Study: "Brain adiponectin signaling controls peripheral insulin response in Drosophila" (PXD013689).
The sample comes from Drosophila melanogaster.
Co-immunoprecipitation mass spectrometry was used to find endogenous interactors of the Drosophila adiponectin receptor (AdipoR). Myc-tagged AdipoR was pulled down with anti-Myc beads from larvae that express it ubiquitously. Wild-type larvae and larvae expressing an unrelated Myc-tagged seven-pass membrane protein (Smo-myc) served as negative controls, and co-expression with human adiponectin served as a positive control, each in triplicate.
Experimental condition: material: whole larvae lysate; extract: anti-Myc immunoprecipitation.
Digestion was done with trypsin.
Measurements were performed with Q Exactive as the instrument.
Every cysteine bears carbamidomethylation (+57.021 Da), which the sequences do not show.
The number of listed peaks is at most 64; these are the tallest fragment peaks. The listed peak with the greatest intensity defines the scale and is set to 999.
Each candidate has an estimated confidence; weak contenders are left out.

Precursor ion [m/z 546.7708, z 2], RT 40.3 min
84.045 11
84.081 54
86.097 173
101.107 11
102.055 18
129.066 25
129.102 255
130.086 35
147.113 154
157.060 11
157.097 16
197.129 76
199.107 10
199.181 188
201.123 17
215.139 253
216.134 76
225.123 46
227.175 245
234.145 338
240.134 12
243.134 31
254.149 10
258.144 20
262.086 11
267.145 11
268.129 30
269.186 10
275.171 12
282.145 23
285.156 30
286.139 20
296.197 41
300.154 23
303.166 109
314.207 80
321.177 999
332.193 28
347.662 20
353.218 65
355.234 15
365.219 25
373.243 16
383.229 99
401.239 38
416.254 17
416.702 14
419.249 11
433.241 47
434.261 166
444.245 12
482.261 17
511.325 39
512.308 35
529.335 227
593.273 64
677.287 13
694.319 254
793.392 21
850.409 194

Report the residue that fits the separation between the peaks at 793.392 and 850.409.
The step is 57.017; glycine (G) has residue mass 57.021 and matches it.

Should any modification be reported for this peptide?
No.

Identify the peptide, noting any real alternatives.
EIGVTCTGQK
Chance of being right: 99%

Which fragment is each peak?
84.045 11 imm. E-H2O
84.081 54 imm. K-NH3
86.097 173 imm. L/I
101.107 11 imm. K
102.055 18 a(1)
129.066 25 none
129.102 255 y(1)-H2O
130.086 35 y(1)-NH3
147.113 154 y(1)
157.060 11 none
157.097 16 none
197.129 76 none
199.107 10 none
199.181 188 none
201.123 17 none
215.139 253 a(2)
216.134 76 none
225.123 46 b(2)-H2O
227.175 245 none
234.145 338 none
240.134 12 none
243.134 31 b(2)
254.149 10 none
258.144 20 y(2)-NH3
262.086 11 none
267.145 11 none
268.129 30 none
269.186 10 none
275.171 12 y(2)
282.145 23 b(3)-H2O
285.156 30 none
286.139 20 none
296.197 41 none
300.154 23 b(3)
303.166 109 none
314.207 80 none
321.177 999 none
332.193 28 y(3)
347.662 20 y(6) 2+
353.218 65 none
355.234 15 none
365.219 25 none
373.243 16 none
383.229 99 none
401.239 38 none
416.254 17 none
416.702 14 y(8)-H2O 2+
419.249 11 none
433.241 47 y(4)
434.261 166 none
444.245 12 none
482.261 17 b(5)-H2O
511.325 39 none
512.308 35 none
529.335 227 none
593.273 64 y(5)
677.287 13 y(6)-NH3
694.319 254 y(6)
793.392 21 y(7)
850.409 194 y(8)

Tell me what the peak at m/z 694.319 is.
The ion y(6) gives the peak at m/z 694.319; it corresponds to the last 6 residues (TCTGQK), charge 1+.

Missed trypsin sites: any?
None.